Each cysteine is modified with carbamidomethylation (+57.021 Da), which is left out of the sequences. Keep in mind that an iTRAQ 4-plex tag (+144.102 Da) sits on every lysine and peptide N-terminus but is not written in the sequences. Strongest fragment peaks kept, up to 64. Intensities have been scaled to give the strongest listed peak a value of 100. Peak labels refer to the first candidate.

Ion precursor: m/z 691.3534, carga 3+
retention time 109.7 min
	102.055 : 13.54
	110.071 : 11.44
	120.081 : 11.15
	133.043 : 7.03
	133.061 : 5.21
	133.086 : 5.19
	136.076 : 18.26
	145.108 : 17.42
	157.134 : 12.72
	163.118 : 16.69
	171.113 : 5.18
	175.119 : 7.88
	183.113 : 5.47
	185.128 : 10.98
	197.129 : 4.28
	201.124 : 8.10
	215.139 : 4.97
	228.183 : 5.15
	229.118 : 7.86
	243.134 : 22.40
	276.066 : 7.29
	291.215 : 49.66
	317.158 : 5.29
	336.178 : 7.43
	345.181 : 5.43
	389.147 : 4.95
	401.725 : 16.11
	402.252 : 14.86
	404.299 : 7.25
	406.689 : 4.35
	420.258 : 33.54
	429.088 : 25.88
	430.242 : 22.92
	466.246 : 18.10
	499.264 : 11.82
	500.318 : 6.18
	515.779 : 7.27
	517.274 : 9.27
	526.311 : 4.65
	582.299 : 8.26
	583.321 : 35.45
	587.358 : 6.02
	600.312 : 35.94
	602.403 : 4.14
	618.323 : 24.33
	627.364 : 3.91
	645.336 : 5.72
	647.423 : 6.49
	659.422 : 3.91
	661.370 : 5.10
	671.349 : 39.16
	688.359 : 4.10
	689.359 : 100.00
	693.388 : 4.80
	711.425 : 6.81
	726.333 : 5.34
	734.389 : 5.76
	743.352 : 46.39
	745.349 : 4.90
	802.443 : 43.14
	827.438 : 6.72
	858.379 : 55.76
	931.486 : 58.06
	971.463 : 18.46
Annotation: 291.215: y1 +K, 420.258: y2 +E, 583.321: y3 +Y, 743.352: y4 +C, 858.379: y5 +D, 971.463: y6 +I, 317.158: b2 +GD, 430.242: b3 +L, 517.274: b4 +S, 618.323: b5 +T, 689.359: b6 +A, 802.443: b7 +L, 931.486: b8 +E, 726.333: y4-NH3, 499.264: b4-H2O, 600.312: b5-H2O, 671.349: b6-H2O, 157.134: int(AL-CO), 171.113: int(VA), 183.113: int(LS-H2O), 185.128: int(AL), 201.124: int(LS), 215.139: int(LE-CO), 229.118: int(DL), 243.134: int(LE), 276.066: int(DC), 389.147: int(IDC), 102.055: Imm-E, 133.043: Imm-C(cam), 136.076: Imm-Y, 145.108: cleaved tag
Suggested sequence: GDLSTALEVAIDCYEK
Conf.: 99%
Chemical formula: C84[13C]6H146N20[15N]2O31S | Calculated mass: 2071.0387 Da | Precursor mass error: -0.2 ppm | Bond coverage: 13 of 15 | Taxon: Homo sapiens | Measured neutral mass: 2071.038 Da | Order not shown by the fragments: G1-D2, V9-A10

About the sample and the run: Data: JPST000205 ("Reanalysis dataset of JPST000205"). The biological material was derived from Homo sapiens. The sample: strain: HCT116; material: cells; health: colorectal cancer; itraq mix: metastatic clone (116, 117) vs non-metastatic parent clone (114, 115). Cleaved with trypsin. The instrument used was LTQ Orbitrap Velos.